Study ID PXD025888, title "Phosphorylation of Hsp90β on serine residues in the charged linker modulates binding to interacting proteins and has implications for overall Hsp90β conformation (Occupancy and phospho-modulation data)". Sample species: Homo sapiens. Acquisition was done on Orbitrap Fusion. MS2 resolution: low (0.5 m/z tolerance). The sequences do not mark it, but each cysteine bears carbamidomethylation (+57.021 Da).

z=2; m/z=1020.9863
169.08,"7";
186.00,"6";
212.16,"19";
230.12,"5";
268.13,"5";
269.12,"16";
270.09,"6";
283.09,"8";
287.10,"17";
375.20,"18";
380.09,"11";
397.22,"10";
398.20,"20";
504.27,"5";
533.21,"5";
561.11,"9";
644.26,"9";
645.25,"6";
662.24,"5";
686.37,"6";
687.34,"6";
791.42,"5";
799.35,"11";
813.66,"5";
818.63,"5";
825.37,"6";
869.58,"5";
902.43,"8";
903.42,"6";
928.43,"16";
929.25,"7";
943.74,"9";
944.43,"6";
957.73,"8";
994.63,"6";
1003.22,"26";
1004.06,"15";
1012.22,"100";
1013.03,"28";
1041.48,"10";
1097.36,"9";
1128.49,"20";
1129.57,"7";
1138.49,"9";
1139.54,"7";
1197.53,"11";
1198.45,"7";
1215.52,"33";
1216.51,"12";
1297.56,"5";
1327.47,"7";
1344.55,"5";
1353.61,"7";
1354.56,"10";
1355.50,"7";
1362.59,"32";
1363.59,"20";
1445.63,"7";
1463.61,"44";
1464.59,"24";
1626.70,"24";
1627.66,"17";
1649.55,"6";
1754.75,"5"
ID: QGTQYTFSSIER[Label:13C(6)15N(4)]EEYGK[Label:13C(6)15N(2)] 99%
PTMs: a heavy SILAC label on R12 and a heavy SILAC label on K17; Calculated mass: 2039.9555 Da; Protein match: FACT complex subunit SSRP1 (SSRP1, Q08945); Residues: 397-413; Species: Homo sapiens; Precursor neutral mass: 2039.958 Da; Order taken from the database: Q1-G2, R12-E13, G16-K17
Explained peaks:
1012.22,parent-H2O++
1463.61,y12+
1215.52,y10+
1362.59,y11+
1464.59,y12+ M+1
1626.70,y13+
1363.59,y11+ M+1
398.20,b4-NH3+
1128.49,y9+
212.16,y2+
375.20,y3+
1627.66,y13+ M+1
287.10,b3+
269.12,b3-H2O+
928.43,y7+
1216.51,y10+ M+1
1197.53,y10-H2O+
799.35,y6+
397.22,b4-H2O+
1041.48,y8+
561.11,b5-NH3+
929.25,y7+ M+1
1445.63,y12-H2O+
1129.57,y9+ M+1
169.08,b2-NH3+
186.00,b2+
1649.55,b14-NH3+
1344.55,y11-H2O+
662.24,b6-NH3+
1754.75,y14+
504.27,y4+